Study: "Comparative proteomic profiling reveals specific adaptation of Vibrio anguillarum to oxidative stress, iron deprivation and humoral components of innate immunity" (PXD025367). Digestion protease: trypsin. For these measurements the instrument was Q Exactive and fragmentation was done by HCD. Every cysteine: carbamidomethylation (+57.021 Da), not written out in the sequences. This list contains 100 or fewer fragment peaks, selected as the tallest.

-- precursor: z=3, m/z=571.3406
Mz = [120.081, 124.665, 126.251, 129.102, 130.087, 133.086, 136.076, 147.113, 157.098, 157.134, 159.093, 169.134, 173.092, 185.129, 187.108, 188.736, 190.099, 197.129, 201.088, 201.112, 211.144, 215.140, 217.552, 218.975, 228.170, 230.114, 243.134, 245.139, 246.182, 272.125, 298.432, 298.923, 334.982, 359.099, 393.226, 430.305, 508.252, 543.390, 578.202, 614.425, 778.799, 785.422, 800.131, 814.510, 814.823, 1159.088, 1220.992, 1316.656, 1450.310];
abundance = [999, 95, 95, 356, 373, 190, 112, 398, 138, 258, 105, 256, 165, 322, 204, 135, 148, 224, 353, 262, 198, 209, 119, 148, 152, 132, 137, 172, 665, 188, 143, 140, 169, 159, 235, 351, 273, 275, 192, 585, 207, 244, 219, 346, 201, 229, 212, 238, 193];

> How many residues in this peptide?
17 residues long.

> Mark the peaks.
120.081 imm F
129.102 y1-H2O
130.087 y1-NH3
147.113 y1
169.134 a2
197.129 b2
228.170 y2-H2O
246.182 y2
272.125 int. GVD
430.305 y4
543.390 y5
614.425 y6
785.422 b8
814.510 y8

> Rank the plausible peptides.
VPVFGVDALAEALALVK, almost certain, 99%

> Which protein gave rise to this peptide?
Autoinducer 2-binding periplasmic protein LuxP (mglB, A0A191W3L0), residues 250 to 266.